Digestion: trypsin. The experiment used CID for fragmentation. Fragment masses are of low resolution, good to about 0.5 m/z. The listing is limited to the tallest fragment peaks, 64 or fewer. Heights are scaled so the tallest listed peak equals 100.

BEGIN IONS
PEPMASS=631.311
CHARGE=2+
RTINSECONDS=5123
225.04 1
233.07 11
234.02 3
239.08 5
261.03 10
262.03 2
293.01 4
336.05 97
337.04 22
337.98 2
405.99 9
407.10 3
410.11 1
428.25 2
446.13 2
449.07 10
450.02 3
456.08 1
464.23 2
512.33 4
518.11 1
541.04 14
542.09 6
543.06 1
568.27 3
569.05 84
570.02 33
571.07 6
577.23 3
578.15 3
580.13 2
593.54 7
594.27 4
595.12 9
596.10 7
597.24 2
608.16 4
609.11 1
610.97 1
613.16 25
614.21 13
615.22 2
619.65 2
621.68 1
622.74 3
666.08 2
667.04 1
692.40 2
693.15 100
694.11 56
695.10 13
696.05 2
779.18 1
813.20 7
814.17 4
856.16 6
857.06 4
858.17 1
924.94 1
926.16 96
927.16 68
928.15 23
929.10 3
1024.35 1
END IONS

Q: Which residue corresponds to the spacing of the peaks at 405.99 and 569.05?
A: Gap: 163.06 | Match: tyrosine (Y) | Residue mass: 163.06

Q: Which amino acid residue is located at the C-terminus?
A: That is glycine (G).

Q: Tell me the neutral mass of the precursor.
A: 1260.607 Da, obtained as 2 × (m/z − 1.00728).

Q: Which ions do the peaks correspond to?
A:
336.05 → y3
449.07 → y4
693.15 → y6
856.16 → y7
293.01 → b2
405.99 → b3
569.05 → b4
666.08 → b5
813.20 → b6
926.16 → b7
541.04 → a4
407.10 → b3+i
450.02 → y4+i
570.02 → b4+i
694.11 → y6+i
814.17 → b6+i
857.06 → y7+i
927.16 → b7+i

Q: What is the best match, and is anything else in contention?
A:
1) YELYPFIPYG [secure]